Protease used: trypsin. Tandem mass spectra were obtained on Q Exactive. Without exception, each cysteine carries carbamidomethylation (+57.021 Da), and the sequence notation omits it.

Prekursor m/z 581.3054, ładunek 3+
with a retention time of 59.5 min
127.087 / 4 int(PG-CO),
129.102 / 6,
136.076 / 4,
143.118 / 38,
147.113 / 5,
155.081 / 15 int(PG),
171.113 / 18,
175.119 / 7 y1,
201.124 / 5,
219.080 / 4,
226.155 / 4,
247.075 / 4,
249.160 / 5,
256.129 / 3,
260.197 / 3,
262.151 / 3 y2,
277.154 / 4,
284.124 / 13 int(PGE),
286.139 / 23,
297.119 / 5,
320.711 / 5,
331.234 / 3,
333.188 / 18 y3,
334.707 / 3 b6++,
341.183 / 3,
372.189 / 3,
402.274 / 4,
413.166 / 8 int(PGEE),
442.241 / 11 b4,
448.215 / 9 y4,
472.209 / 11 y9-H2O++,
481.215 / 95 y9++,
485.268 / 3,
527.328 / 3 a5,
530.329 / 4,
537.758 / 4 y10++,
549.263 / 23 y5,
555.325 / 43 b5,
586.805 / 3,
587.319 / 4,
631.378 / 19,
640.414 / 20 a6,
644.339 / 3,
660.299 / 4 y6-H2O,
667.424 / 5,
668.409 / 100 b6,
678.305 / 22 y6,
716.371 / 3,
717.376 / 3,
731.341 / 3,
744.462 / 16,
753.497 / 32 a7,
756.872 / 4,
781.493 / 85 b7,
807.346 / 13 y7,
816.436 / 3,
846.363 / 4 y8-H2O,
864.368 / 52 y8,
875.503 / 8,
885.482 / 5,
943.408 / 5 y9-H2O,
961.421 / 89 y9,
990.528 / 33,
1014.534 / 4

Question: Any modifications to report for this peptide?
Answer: No.

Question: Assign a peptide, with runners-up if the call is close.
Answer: GRVEIILPGEETDASR (prob. 99%)
Likely also present: AVDMLTQAAIK [z=2] - y1 147.113, b2 171.113, y2 260.197, b3 286.139, y3 331.234, y4 402.274, y5 530.329, y6 631.378, y7 744.462, y8 875.503, y9 990.528, b10 1014.534